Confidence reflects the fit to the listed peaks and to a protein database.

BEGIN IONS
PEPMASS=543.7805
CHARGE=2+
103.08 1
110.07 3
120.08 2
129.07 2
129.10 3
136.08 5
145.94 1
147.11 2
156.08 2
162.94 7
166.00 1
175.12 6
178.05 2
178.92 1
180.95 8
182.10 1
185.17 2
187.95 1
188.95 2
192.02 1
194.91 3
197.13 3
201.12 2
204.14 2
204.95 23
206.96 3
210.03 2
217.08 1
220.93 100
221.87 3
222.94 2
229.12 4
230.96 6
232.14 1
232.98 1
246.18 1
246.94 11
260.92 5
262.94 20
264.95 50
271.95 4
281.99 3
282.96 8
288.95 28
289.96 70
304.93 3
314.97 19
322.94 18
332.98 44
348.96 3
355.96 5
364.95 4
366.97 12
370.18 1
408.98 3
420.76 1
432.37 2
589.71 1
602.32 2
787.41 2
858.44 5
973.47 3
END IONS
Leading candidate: IDAGQEQLGR
How sure: 0.90
Alternatives: none found
Mods: none; Chemical formula: C44H75N15O17; Calculated monoisotopic mass: 1085.5465 Da; Share of listed intensity explained: 5%; Bond coverage: 6 of 9; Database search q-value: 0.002; Precursor neutral mass: 1085.546 Da; Residues the ladder does not order: G4-Q5, E6-L8
What each peak is: 175.12 [y1]; 858.44 [y8]; 229.12 [b2]; 973.47 [y9]; 787.41 [y7]; 602.32 [y5]; 201.12 [a2]; 232.14 [y2]

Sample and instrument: Digestion enzyme: trypsin. Instrument: Orbitrap Fusion. Multiply charged fragments may be listed at their singly charged m/z, since the data were charge-deconvoluted.